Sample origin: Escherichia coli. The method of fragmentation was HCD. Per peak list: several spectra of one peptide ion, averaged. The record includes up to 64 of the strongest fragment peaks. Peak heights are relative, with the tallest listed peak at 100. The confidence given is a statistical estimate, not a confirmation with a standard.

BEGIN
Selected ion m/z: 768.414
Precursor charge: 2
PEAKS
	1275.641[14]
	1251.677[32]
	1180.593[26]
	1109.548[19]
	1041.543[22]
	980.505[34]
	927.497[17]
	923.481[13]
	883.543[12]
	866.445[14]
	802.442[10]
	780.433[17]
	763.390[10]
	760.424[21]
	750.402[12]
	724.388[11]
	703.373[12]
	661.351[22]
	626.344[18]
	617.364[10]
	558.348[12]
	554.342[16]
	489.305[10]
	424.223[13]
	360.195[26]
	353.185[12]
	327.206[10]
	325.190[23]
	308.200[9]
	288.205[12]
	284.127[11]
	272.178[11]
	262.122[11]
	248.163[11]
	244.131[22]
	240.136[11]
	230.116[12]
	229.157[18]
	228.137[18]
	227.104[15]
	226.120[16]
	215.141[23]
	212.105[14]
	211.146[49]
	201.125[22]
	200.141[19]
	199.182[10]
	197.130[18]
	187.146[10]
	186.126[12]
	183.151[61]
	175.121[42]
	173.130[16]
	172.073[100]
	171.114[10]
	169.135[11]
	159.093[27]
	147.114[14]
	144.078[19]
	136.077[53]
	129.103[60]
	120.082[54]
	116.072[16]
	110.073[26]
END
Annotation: 147.114 = y_1; 248.163 = y_2; 489.305 = y_4; 617.364 = y_5; 780.433 = y_6; 927.497 = y_7; 1041.543 = y_8; 1251.677 = y_10; 626.344 = y_10²⁺; 172.073 = b_1; 129.103 = y_1-H2O; 763.390 = y_6-NH3; 144.078 = a_1; 325.190 = internal PLN; 120.082 = Imm-F; 136.077 = Imm-Y
Peptide: (+43.01)-QLPLNFYQIQTK
Est. probability: 0.99
Molecular formula: C71H110N18O20
Calculated mass: 1534.8144 Da
Organism: Escherichia coli
Order not fixed by the main ion series: P3-L4, I9-Q10